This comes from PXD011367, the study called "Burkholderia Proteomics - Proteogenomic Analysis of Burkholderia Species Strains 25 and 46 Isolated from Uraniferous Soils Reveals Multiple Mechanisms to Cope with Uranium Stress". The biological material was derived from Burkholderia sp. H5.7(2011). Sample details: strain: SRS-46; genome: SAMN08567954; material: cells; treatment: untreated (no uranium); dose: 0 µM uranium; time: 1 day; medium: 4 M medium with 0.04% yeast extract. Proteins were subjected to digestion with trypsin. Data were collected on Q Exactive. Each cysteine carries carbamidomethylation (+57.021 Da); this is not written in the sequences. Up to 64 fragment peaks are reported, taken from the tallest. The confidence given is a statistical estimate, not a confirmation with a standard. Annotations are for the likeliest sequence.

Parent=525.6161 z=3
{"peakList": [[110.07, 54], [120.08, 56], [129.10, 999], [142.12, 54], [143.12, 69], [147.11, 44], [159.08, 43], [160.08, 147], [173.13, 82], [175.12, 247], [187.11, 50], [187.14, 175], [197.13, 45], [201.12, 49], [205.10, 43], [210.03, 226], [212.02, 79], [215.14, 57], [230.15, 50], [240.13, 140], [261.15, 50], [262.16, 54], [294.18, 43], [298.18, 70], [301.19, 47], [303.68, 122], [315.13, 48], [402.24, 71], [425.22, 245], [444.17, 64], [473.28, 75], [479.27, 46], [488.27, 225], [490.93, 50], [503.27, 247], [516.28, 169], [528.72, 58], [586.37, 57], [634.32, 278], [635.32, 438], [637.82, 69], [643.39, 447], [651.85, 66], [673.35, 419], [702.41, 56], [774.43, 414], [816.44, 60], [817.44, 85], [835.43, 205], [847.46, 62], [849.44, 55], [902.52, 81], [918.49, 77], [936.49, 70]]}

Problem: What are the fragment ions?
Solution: 175.12 [y1 +R], 402.24 [y3 +LN], 473.28 [y4 +A], 586.37 [y5 +L], 643.39 [y6 +G], 774.43 [y7 +M], 902.52 [y8 +K], 516.28 [y9^2+ +E], 637.82 [y11^2+ +DQ], 673.35 [y12^2+ +A], 230.15 [b2 +TK], 301.19 [b3 +A], 635.32 [b12-NH3^2+], 315.13 [internal ADQ], 444.17 [internal ADQE]

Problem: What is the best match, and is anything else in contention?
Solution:
1. TKADQEKMGLALNR (99%)

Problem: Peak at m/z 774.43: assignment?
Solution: m/z 774.43 is labelled y7, which refers to the last 7 residues (MGLALNR), charge 1+.

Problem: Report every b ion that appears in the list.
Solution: b2 and b3.

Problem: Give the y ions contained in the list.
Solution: y1, y3, y4, y5, y6, y7, y8, y9, y11 and y12.